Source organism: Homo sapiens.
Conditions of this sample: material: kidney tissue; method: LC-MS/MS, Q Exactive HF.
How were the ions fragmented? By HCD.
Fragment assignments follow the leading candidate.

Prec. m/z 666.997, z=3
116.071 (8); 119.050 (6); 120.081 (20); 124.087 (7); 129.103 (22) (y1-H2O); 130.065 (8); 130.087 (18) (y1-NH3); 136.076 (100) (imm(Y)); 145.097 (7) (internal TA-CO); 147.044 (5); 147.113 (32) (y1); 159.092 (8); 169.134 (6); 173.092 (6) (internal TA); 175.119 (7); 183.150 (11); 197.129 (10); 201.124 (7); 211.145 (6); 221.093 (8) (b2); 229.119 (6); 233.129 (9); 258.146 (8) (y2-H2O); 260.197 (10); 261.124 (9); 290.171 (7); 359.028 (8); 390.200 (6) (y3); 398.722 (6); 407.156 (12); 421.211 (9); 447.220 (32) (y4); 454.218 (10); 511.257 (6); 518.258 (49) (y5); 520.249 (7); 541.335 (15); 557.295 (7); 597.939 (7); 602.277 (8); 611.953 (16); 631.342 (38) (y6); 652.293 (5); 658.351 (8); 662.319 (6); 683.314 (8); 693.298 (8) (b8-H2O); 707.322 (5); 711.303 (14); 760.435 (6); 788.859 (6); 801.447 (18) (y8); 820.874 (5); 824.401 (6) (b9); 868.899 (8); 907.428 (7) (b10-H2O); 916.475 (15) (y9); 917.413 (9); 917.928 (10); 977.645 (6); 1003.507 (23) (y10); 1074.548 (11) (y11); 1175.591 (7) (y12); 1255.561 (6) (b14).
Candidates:
* YGGGYGGVLTASDGLLAGNEK (0.99)
Modifications: none
Formula: C87H135N23O31
Theoretical neutral mass: 1997.9694 Da
Explained intensity: 55%
Backbone bonds with an ion: 12 of 20
Order not fixed by the main ion series: Y1-G2, G3-L9, N19-E20